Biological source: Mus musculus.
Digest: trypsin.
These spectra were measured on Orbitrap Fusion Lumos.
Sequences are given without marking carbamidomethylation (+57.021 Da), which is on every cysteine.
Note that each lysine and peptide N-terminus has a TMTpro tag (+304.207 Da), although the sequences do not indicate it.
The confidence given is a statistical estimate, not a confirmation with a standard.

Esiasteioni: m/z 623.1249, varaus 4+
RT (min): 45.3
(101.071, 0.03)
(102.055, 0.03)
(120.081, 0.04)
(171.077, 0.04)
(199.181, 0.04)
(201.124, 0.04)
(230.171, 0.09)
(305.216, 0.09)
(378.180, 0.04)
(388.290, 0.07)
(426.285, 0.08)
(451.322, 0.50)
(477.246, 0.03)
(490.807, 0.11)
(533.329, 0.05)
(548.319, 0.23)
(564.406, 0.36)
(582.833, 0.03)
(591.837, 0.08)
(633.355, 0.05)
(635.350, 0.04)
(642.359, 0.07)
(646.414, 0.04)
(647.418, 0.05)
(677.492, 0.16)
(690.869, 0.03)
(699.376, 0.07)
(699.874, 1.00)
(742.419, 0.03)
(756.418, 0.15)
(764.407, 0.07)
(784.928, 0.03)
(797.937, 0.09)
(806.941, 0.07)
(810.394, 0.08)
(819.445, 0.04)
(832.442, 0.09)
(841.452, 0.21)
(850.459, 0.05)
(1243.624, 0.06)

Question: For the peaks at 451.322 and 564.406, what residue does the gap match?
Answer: The residue mass of leucine or isoleucine (L/I) is 113.084, which matches the gap of 113.084.

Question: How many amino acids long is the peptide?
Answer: Length: 14 residues.

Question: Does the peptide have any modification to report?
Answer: Nope.

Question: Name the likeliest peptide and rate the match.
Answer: NKEDSTDITSILLK - very strong, 99%

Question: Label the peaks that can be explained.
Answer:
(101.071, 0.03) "?"
(102.055, 0.03) "imm(E)"
(120.081, 0.04) "?"
(171.077, 0.04) "?"
(199.181, 0.04) "?"
(201.124, 0.04) "internal SI"
(230.171, 0.09) "?"
(305.216, 0.09) "cleaved tag"
(378.180, 0.04) "?"
(388.290, 0.07) "?"
(426.285, 0.08) "b2++"
(451.322, 0.50) "y1"
(477.246, 0.03) "?"
(490.807, 0.11) "b3++"
(533.329, 0.05) "?"
(548.319, 0.23) "b4++"
(564.406, 0.36) "y2"
(582.833, 0.03) "b5-H2O++"
(591.837, 0.08) "b5++"
(633.355, 0.05) "b6-H2O++"
(635.350, 0.04) "?"
(642.359, 0.07) "b6++"
(646.414, 0.04) "?"
(647.418, 0.05) "?"
(677.492, 0.16) "y3"
(690.869, 0.03) "b7-H2O++"
(699.376, 0.07) "?"
(699.874, 1.00) "b7++"
(742.419, 0.03) "?"
(756.418, 0.15) "b8++"
(764.407, 0.07) "?"
(784.928, 0.03) "?"
(797.937, 0.09) "b9-H2O++"
(806.941, 0.07) "b9++"
(810.394, 0.08) "?"
(819.445, 0.04) "?"
(832.442, 0.09) "?"
(841.452, 0.21) "b10-H2O++"
(850.459, 0.05) "b10++"
(1243.624, 0.06) "?"

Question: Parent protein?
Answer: E3 ubiquitin-protein ligase HACE1 (Hace1, Q3U0D9), residues 381 to 394.

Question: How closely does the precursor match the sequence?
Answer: Taking 623.1215 as the calculated m/z, the error equals +5.4 ppm.

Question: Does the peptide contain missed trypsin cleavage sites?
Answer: Yes, 1: after K2.

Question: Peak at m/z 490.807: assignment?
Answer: m/z 490.807 is labelled b3++, which refers to the first 3 residues (NKE), charge 2+.